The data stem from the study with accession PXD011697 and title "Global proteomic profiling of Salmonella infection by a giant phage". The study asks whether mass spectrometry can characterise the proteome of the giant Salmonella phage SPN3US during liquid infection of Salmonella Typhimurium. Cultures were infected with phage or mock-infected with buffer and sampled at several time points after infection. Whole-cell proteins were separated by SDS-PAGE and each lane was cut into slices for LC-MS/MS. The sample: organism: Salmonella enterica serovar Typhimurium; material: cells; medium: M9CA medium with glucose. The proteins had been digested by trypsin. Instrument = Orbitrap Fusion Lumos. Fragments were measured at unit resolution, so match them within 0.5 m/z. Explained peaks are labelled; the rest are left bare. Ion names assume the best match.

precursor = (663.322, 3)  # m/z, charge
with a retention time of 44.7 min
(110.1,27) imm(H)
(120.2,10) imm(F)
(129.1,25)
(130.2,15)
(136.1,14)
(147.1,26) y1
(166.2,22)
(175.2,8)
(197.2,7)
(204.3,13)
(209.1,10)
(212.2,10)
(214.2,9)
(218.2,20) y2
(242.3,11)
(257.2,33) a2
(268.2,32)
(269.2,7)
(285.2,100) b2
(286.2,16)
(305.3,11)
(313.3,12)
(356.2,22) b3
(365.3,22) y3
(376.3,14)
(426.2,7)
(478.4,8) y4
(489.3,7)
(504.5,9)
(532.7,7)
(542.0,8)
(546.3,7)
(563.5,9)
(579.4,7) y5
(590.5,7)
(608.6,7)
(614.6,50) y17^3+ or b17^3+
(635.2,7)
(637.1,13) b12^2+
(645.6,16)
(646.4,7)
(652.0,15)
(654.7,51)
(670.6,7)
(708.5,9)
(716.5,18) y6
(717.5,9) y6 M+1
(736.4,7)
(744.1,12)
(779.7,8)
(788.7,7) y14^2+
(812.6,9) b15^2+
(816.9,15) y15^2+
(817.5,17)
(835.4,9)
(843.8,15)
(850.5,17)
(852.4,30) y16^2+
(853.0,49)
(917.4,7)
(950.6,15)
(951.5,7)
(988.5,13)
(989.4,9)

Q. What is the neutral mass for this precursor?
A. The expression (m/z − 1.00728) × 3 evaluates to 1986.944 Da.

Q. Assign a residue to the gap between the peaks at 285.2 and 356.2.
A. The distance between the peaks is 71.0, which fits the residue mass of alanine (A), 71.0.

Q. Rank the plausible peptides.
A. FHAGTNVGC[+57.0215]GRDHTLFAK
Estimated probability: 99%

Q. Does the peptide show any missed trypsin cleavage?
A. 1, located after R11.

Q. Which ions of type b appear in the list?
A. b2, b3, b12 and b15.